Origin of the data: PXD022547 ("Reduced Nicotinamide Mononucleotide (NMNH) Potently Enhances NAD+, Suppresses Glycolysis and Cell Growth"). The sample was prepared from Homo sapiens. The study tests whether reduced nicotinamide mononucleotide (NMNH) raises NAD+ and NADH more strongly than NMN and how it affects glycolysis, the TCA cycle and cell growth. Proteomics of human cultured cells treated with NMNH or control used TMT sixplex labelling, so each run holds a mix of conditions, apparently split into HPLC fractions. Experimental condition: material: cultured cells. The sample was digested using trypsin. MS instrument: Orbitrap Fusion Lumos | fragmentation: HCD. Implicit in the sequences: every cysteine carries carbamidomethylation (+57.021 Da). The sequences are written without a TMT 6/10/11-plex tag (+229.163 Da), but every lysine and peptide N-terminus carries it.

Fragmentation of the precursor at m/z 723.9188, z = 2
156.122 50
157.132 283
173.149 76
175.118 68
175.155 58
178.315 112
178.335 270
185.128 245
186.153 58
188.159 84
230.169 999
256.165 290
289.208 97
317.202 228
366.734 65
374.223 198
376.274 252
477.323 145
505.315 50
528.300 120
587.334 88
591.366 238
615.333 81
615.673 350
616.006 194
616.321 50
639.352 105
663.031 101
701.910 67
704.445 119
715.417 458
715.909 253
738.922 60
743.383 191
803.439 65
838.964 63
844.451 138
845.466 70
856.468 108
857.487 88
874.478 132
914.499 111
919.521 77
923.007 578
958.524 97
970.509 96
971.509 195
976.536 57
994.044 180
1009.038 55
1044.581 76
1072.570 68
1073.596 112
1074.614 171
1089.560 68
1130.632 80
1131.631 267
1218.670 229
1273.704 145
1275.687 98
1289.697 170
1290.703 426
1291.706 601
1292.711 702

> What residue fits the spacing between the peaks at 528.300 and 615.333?
Difference 87.033, in line with serine (S) (residue mass 87.032).

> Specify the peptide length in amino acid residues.
The peptide is 10 residues long.

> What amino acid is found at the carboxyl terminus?
Lysine (K).

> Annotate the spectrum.
376.274 (y1), 477.323 (y2), 591.366 (y3), 704.445 (y4), 1073.596 (y8), 1130.632 (y9), 317.202 (b1), 374.223 (b2), 528.300 (b4), 615.333 (b5), 743.383 (b6), 856.468 (b7), 970.509 (b8), 289.208 (a1), 587.334 (a5), 715.417 (p-NH3++), 230.169 (tag ion)

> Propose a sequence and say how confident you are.
SGPGSQLNTK 0.99